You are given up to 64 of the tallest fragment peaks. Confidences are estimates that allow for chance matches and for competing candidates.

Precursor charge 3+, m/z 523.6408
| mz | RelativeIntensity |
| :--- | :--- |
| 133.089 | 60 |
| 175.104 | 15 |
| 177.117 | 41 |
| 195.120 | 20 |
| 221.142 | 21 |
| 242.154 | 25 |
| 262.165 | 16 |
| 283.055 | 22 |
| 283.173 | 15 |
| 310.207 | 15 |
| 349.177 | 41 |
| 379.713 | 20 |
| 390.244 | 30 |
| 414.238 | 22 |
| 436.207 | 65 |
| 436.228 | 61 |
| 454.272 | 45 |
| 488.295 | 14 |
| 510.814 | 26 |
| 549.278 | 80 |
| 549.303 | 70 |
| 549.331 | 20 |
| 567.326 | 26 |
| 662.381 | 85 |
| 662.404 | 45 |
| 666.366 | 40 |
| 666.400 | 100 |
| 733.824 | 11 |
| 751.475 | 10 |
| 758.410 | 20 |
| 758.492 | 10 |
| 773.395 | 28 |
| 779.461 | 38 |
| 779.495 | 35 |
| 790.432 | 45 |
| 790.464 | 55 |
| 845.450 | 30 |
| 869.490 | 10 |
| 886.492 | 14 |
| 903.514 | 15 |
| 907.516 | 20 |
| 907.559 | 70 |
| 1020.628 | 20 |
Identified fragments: 349.177 -> y3; 436.207 -> y4; 549.303 -> y5; 662.381 -> y6; 790.432 -> y7; 903.514 -> y8; 567.326 -> b5; 666.400 -> b6; 779.461 -> b7; 390.244 -> b7++; 907.516 -> b8; 454.272 -> b8++; 1020.628 -> b9; 510.814 -> b9++; 773.395 -> y7-NH3; 886.492 -> y8-NH3; 751.475 -> a7; 242.154 -> internal IQ
Putative peptide: RLPAEVIQLLSSSR
Probability: 0.99
Chemical formula: C68H121N21O21
Theoretical neutral mass: 1567.9046 Da
Precursor mass error: -2.6 ppm
Share of listed intensity explained: 48%
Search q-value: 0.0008
Protein match: Major vault protein repeat domain-containing protein (T265_16303, A0A074ZRZ8)
Residues: 79-92
Observed mass: 1567.901 Da
Residues whose order the peaks leave open: R1-E5, S12-R14

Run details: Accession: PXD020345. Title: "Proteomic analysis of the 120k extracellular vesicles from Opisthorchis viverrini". Organism of origin: Opisthorchis viverrini. Protease used: trypsin. Spectra were acquired on TripleTOF 6600.